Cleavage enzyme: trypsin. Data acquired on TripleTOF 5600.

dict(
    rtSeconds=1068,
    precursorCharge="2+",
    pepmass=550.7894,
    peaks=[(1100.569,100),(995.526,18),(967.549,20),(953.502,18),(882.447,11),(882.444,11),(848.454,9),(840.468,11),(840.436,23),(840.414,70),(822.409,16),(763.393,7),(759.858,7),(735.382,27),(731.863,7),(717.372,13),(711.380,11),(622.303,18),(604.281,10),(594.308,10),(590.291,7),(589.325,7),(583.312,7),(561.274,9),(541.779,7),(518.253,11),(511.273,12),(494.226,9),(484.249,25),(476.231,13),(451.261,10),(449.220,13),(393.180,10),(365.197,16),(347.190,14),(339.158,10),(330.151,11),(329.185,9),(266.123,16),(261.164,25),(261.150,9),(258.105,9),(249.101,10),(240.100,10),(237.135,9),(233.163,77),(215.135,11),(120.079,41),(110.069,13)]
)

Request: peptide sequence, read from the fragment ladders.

Precursor: m/z 550.7894; charge: 2+; neutral mass: 1099.564 Da.

Beginning at water plus a proton (19.018), read the y ions from the C-terminus:
y ion 347.190: +328.172 = a stretch of undetermined residues
y ion 484.249: +137.059 = H
y ion 583.312: +99.063 = V
y ion 711.380: +128.068 = Q
y ion 840.414: +129.034 = E
y ion 953.502: +113.088 = L/I
From the last y ion to the intact peptide (MH+): 147.07 = F

The b ions, taken from the N-terminus, build up from a proton (1.007):
b2 261.164: +260.157 = perhaps F + L/I (order unknown)
b4 518.253: +257.089 = perhaps C(+57.02) + P, or E + Q (order unknown)
b ion 882.447: +364.194 = a stretch of undetermined residues
b ion 995.526: +113.079 = L/I
Gap from the last b ion to MH+ - H2O: 87.03 = S

Across the two ladders, b 882.447 to the complement of y 347.190: 128.06 = Q

The peptide FLEQVHQLS is the match, with a theoretical mass of 1099.566 Da. Caveat: nothing in these steps tells L from I.

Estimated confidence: 0.99
Annotated peaks:
imm. H	110.07
imm. F	120.08
a(2)	233.16
int(VH)	237.14
b(2)	261.16
int(HQ)	266.12
y(3)-H2O	329.19
y(3)	347.19
y(4)	484.25
b(4)	518.25
parent-H2O^2+	541.78
y(5)	583.31
y(6)	711.38
y(7)-H2O	822.41
y(7)	840.41
b(7)	882.45
y(8)	953.50
b(8)	995.53
parent	1100.57